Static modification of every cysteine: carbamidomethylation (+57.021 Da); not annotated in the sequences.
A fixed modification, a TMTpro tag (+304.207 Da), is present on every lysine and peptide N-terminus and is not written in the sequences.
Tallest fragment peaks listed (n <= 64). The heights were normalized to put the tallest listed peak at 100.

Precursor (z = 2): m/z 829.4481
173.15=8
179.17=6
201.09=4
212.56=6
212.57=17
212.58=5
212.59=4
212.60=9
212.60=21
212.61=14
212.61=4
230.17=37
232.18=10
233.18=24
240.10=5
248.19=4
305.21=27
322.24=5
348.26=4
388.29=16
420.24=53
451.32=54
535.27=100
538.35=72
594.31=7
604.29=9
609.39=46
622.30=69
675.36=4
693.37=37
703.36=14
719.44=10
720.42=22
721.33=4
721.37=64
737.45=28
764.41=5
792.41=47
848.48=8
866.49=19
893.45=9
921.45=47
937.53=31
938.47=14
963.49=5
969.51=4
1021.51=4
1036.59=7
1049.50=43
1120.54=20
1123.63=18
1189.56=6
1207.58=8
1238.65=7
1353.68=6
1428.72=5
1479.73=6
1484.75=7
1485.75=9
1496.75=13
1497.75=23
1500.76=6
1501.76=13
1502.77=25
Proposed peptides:
* DDSVAEQASK [99%]
Molecular formula: C57[13C]14H118N14[15N]4O26
Calculated mass: 1656.8816 Da
Share of listed intensity explained: 72%
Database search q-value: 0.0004
From protein: NAC alpha domain containing (Nacad, A0ABK0L8A8)
Observed mass: 1656.882 Da
Order taken from the database: none
Marked peaks: 451.32 -> y1 +K | 538.35 -> y2 +S | 609.39 -> y3 +A | 737.45 -> y4 +Q | 866.49 -> y5 +E | 937.53 -> y6 +A | 1036.59 -> y7 +V | 1123.63 -> y8 +S | 1238.65 -> y9 +D | 420.24 -> b1 +D | 535.27 -> b2 +D | 622.30 -> b3 +S | 721.37 -> b4 +V | 792.41 -> b5 +A | 921.45 -> b6 +E | 1049.50 -> b7 +Q | 1120.54 -> b8 +A | 1207.58 -> b9 +S | 719.44 -> y4-H2O | 720.42 -> y4-NH3 | 848.48 -> y5-H2O | 604.29 -> b3-H2O | 703.36 -> b4-H2O | 1189.56 -> b9-H2O | 594.31 -> a3 | 693.37 -> a4 | 764.41 -> a5 | 893.45 -> a6 | 1021.51 -> a7 | 201.09 -> int(AE) | 305.21 -> whole tag

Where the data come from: Sample origin: Rattus norvegicus. Recorded for this sample: material: whole brain. Proteolytic enzyme: trypsin. Fragment spectra were generated by HCD and measured on Orbitrap Fusion.